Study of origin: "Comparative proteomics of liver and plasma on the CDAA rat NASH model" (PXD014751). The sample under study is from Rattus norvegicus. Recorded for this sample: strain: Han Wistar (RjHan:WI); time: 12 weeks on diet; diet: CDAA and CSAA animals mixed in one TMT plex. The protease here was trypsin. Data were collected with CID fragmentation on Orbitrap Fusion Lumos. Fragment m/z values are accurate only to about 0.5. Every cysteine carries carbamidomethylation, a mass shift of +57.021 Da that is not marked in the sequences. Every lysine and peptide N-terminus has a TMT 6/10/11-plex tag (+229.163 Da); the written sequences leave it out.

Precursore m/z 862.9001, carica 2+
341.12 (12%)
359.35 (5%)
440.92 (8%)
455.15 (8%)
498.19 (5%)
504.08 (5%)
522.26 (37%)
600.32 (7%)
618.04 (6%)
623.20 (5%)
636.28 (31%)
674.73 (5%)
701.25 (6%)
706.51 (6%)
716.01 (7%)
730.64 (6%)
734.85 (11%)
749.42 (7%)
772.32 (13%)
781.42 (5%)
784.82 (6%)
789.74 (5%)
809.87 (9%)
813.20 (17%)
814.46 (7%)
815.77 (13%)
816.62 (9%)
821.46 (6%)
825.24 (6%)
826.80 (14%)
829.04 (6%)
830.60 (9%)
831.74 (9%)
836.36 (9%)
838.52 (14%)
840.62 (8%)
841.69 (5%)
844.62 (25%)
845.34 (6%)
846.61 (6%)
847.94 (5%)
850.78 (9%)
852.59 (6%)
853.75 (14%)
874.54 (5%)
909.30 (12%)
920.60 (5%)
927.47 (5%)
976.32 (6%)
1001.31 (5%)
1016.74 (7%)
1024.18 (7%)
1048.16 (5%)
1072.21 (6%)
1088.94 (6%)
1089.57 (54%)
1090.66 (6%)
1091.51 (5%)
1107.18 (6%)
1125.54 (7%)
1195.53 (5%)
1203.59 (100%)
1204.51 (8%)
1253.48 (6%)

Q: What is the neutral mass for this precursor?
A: It is 1723.786 Da, since (m/z − 1.00728) × 2 gives that value.

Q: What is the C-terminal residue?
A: Tyrosine [Y].

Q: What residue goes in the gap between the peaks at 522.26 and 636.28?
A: The gap is 114.02, which matches asparagine (N), residue mass 114.04.

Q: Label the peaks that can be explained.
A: b1 359.35; y4 522.26; b4 600.32; y5 636.28; y6 749.42; p-H2O^2+ 853.75; y7 909.30; b8 1089.57; b8 isotope 1090.66; y9 1125.54; b9 1203.59; b9 isotope 1204.51; y11 1253.48

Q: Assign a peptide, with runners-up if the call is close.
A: ELGATDCINPQDY, 99%

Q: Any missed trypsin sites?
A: None present.

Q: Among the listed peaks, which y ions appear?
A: y4, y5, y6, y7, y9 and y11.